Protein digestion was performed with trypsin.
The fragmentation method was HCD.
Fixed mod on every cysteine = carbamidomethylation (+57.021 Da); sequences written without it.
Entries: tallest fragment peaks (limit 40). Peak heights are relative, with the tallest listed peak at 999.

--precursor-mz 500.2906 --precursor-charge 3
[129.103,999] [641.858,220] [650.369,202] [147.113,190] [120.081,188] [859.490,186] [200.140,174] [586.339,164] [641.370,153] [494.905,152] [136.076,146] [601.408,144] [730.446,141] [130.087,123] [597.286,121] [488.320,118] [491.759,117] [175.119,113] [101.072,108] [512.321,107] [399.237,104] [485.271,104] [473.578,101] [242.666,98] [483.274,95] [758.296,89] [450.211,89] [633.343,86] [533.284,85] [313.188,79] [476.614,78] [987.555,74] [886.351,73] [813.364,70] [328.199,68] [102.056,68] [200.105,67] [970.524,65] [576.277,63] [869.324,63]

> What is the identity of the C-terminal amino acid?
Lysine, written K.

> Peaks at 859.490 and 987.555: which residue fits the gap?
The residue matching the gap of 128.065 is glutamine (Q), residue mass 128.059.

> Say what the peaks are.
129.103 (y1-18), 641.858 (y11-17^2), 650.369 (y11^2), 147.113 (y1), 859.490 (y7), 200.140 (b2), 586.339 (y10^2), 641.370 (y11-18^2), 601.408 (y5), 730.446 (y6), 130.087 (y1-17), 488.320 (y4), 101.072 (Imm-Q), 512.321 (b5), 399.237 (b4), 485.271 (y8-18^2), 313.188 (internal QAI), 476.614 (y12^3), 987.555 (y8), 328.199 (b3), 102.056 (Imm-E), 200.105 (internal QA), 970.524 (y8-17)

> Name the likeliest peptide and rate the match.
AKQAIQEELNKVK
Confidence: high, 99%